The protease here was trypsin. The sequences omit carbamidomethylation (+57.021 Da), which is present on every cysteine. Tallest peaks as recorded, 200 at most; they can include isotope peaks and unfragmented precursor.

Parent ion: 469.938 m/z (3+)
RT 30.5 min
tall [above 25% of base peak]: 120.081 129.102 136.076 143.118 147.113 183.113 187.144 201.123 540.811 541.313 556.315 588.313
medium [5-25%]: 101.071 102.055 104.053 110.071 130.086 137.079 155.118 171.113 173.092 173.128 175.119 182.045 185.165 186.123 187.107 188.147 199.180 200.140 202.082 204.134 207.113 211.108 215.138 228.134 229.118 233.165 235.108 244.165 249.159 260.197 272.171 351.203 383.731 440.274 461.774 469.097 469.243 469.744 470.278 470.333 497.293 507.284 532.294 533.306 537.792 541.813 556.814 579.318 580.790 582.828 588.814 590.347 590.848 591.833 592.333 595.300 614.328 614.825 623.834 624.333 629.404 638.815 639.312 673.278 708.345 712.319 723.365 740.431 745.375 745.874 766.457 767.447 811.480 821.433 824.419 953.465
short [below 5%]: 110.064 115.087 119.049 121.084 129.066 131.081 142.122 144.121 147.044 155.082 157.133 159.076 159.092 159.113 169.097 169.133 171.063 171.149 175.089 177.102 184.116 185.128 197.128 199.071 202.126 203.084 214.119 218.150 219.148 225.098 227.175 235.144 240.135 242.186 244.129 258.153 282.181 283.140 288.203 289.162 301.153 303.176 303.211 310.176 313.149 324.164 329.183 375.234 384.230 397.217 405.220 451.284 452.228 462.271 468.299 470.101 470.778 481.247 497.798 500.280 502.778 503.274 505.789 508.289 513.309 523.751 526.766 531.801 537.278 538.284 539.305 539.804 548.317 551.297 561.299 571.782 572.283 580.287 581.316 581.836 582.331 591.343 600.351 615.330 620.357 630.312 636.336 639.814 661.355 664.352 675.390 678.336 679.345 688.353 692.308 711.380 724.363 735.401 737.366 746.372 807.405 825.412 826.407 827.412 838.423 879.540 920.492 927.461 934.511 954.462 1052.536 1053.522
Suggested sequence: EVVSNLHQQLIK
Chance of being right: 0.99
Chemical formula: C62H106N18O19
Monoisotopic mass: 1406.7882 Da
Share of listed intensity explained: 30%
Bonds covered: 9 of 11
Residues whose order the peaks leave open: E1-V2
What each peak is:
y1: 147.113
y2: 260.197
y3++: 187.144
y5: 629.404
y6: 766.457
y6++: 383.731
y7: 879.540
y7++: 440.274
y8++: 497.293
y9++: 540.811
y10++: 590.347
b2: 229.118
y1-H2O: 129.102
y1-NH3: 130.086
y2-H2O: 242.186
y9-H2O++: 531.801
y9-NH3++: 532.294
y10-NH3++: 581.836
b2-H2O: 211.108
b3-H2O: 310.176
a1: 102.055
a2: 201.123
VSN-H2O internal: 283.140
VSN internal: 301.153
SNLH internal: 452.228
imm. Q: 101.071
imm. H: 110.071
a2 isotope: 202.126
y6++ isotope: 384.230
y8++ isotope: 497.798
y9++ isotope: 541.313
y9++ 2nd isotope: 541.813
y10++ isotope: 590.848